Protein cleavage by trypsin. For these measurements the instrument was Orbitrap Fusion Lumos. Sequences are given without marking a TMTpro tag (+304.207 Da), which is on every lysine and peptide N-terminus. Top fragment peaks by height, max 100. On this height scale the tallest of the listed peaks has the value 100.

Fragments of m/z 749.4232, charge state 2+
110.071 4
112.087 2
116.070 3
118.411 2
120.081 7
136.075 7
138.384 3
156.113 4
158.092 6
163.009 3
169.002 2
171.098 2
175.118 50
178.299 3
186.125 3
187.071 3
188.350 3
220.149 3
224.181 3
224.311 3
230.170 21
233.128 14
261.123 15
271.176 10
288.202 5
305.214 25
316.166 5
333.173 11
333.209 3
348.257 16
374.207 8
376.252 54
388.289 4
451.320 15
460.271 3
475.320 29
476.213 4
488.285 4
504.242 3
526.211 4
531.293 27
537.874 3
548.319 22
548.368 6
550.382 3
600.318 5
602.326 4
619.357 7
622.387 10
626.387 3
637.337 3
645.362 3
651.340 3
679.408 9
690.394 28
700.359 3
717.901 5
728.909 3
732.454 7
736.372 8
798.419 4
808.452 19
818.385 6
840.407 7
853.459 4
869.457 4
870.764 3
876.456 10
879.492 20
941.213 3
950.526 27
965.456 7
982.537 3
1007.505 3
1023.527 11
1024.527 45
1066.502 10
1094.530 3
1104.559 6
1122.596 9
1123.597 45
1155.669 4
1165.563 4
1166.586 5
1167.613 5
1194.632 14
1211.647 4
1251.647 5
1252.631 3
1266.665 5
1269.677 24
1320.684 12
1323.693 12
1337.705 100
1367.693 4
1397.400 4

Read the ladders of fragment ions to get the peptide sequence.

With m/z 749.4232 and charge 2+, the precursor has a neutral mass of 1496.832 Da.

The y ladder begins at 19.018 (water plus a proton) and is read from the C-terminus:
y1 175.118: +156.100 = R
y2 288.202: +113.084 = L/I
y4 548.319: +260.117 = possibly L/I + M(+15.99), or P + Y
y5 619.357: +71.038 = A
y6 690.394: +71.037 = A
y ion 876.456: +186.062 = possibly W, or A + D, or E + G
y ion 1023.527: +147.071 = F
y ion 1122.596: +99.069 = V
Interval from the last y ion to the full peptide (MH+): 375.24 = A with the terminal +304.21

From a start of one proton (1.007), the b ions read from the N-terminal end:
b1 376.252: +375.245 = A with the terminal +304.21
b2 475.320: +99.068 = V
b3 622.387: +147.067 = F
b4 679.408: +57.021 = G
b5 808.452: +129.044 = E
b6 879.492: +71.040 = A
b7 950.526: +71.034 = A

These singly charged ions give only part of the sequence: AVFGEAA[gap 260.117]LR. Any L could be I.

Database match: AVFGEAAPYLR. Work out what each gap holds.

260.117 = PY (calculated 260.116)
Calculated mass 1496.831 Da; observed 1496.832 Da.

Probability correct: 0.99
Interpreted peaks:
y_1	175.118
y_2	288.202
y_4	548.319
y_5	619.357
y_6	690.394
y_8	876.456
y_9	1023.527
y_10	1122.596
b_1	376.252
b_2	475.320
b_3	622.387
b_4	679.408
b_5	808.452
b_6	879.492
b_7	950.526
y_1-NH3	158.092
y_2-NH3	271.176
y_4-NH3	531.293
y_5-NH3	602.326
a_1	348.257
int PYL	374.207
immonium R-NH3	112.087
immonium F	120.081
immonium Y	136.075
intact tag	305.214